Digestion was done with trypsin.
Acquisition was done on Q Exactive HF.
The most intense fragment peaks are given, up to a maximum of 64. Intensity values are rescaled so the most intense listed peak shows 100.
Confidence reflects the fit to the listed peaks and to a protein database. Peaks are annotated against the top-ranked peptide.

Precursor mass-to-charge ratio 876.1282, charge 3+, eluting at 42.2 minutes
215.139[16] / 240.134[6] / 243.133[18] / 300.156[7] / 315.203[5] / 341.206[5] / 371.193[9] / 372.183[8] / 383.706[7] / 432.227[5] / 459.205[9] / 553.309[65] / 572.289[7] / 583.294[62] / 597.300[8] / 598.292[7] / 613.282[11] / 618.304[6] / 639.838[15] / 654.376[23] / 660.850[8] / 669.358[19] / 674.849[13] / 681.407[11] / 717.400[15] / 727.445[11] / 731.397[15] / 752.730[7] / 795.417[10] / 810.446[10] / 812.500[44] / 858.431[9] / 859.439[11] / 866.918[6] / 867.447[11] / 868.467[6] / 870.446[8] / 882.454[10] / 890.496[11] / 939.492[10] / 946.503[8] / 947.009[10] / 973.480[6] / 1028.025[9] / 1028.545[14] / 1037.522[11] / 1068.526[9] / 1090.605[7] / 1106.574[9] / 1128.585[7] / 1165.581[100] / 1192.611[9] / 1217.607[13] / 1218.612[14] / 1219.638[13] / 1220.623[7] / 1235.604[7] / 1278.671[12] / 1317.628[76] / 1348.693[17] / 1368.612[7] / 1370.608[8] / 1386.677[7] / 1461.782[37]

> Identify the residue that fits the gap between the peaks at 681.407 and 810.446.
Delta = 129.039; match: glutamate (E) (residue mass 129.043).

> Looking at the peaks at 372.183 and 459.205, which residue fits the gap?
A gap of 87.022 fits serine (S), residue mass 87.032.

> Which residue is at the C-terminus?
It is arginine (R).

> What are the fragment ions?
{"215.139": "a2", "243.133": "b2", "341.206": "y6^2", "372.183": "b3", "432.227": "b7^2", "459.205": "b4", "553.309": "y5", "572.289": "b5", "583.294": "y10^2", "613.282": "int. PEEEK", "618.304": "b10^2", "639.838": "y11^2", "674.849": "b11^2", "681.407": "y6", "731.397": "b12^2", "795.417": "y20^3", "810.446": "y7", "870.446": "precursor-17^3", "882.454": "y15^2", "939.492": "y8", "946.503": "y16^2", "947.009": "y16^2 M+1", "973.480": "b16^2", "1028.025": "y17^2", "1028.545": "b17-18^2", "1037.522": "b17^2", "1068.526": "y9", "1106.574": "b9", "1165.581": "y10", "1192.611": "y20^2", "1217.607": "b10-18", "1218.612": "b10-18 M+1", "1235.604": "b10", "1278.671": "y11", "1348.693": "b11", "1461.782": "b12"}

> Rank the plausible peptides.
LEESLYKKDEILPEEEKPSPPR, 99%